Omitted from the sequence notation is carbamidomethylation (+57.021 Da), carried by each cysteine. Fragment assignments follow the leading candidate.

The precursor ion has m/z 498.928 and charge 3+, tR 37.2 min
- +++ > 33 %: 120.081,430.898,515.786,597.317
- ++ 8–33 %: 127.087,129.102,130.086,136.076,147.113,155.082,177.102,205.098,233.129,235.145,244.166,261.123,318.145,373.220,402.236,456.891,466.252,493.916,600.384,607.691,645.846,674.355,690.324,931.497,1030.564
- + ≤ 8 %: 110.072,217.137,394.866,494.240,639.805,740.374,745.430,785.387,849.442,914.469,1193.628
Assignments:
  147.11 y_1
  745.43 y_6
  373.22 y_6^2
  931.50 y_8
  466.25 y_8^2
  1030.56 y_9
  515.79 y_9^2
  1193.63 y_10
  597.32 y_10^2
  645.85 y_11^2
  430.90 y_11^3
  674.36 y_12^2
  205.10 b_2
  129.10 y_1-18
  130.09 y_1-17
  914.47 y_8-17
  177.10 a_2
  127.09 internal GP-28
  155.08 internal GP
  233.13 internal PY-28
  261.12 internal PY
  318.15 internal GPY
  120.08 immonium F
  136.08 immonium Y
Rank 1: FGPYVGEQRSNLK
How sure: 99%
Modifications: none
Molecular formula: C67H103N19O20
Calculated monoisotopic mass: 1493.7627 Da
Explained intensity: 80%
Backbone bonds with an ion: 7 of 12
Source protein: Histone-lysine N-methyltransferase MECOM (MECOM, Q03112)
Location: 106-118
Taxon: Homo sapiens
Precursor neutral mass: 1493.762 Da

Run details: The sample originates from Homo sapiens. Sample conditions: strain: U2OS; treatment: hydroxyurea; time: 2 h; extract: His10-SUMO-2 conjugate purification (denaturing). Proteolysis: trypsin. The technique used to fragment the peptides was HCD.